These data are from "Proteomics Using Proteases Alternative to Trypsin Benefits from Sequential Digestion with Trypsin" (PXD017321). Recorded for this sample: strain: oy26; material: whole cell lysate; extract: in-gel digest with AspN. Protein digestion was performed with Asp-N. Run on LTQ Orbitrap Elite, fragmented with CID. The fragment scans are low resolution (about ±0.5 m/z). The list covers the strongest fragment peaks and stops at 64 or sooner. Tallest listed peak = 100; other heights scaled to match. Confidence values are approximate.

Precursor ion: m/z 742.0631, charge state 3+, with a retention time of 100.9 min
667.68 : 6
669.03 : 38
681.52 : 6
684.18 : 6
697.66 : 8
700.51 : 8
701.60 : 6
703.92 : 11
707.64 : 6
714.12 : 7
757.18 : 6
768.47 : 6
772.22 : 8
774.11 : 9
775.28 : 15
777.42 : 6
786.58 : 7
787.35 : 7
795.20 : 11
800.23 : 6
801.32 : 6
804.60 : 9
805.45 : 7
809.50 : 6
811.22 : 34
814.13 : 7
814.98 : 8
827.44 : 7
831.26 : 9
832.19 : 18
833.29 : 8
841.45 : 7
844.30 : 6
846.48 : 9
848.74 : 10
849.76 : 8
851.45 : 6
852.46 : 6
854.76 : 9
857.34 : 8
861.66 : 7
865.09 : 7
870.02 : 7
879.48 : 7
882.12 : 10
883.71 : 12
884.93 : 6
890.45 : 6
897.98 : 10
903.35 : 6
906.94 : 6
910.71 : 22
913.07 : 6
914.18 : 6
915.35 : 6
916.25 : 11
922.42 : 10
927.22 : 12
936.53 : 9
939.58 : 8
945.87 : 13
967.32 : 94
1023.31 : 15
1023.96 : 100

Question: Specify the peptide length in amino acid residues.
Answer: The peptide has 19 residues.

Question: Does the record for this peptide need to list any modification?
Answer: Modified: yes (carbamidomethylation on C19).

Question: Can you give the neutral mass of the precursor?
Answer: (m/z − 1.00728) × 3 = 2223.167 Da.

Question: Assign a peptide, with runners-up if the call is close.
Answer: DQIQRIIRPTDIPDTGLLC[Carbamidomethyl]
Certainty: secure

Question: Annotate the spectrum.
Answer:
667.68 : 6 ?
669.03 : 38 b11²⁺
681.52 : 6 ?
684.18 : 6 ?
697.66 : 8 ?
700.51 : 8 ?
701.60 : 6 ?
703.92 : 11 y18³⁺
707.64 : 6 ?
714.12 : 7 ?
757.18 : 6 ?
768.47 : 6 ?
772.22 : 8 ?
774.11 : 9 b13²⁺
775.28 : 15 y7
777.42 : 6 ?
786.58 : 7 ?
787.35 : 7 ?
795.20 : 11 ?
800.23 : 6 ?
801.32 : 6 ?
804.60 : 9 ?
805.45 : 7 ?
809.50 : 6 ?
811.22 : 34 ?
814.13 : 7 ?
814.98 : 8 ?
827.44 : 7 ?
831.26 : 9 ?
832.19 : 18 ?
833.29 : 8 ?
841.45 : 7 ?
844.30 : 6 ?
846.48 : 9 ?
848.74 : 10 ?
849.76 : 8 ?
851.45 : 6 ?
852.46 : 6 ?
854.76 : 9 ?
857.34 : 8 ?
861.66 : 7 ?
865.09 : 7 ?
870.02 : 7 ?
879.48 : 7 ?
882.12 : 10 b15²⁺
883.71 : 12 ?
884.93 : 6 ?
890.45 : 6 ?
897.98 : 10 ?
903.35 : 6 ?
906.94 : 6 ?
910.71 : 22 b16²⁺
913.07 : 6 ?
914.18 : 6 ?
915.35 : 6 ?
916.25 : 11 ?
922.42 : 10 ?
927.22 : 12 ?
936.53 : 9 ?
939.58 : 8 ?
945.87 : 13 ?
967.32 : 94 b17²⁺
1023.31 : 15 ?
1023.96 : 100 b18²⁺

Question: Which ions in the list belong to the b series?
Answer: b11, b13, b15, b16, b17 and b18.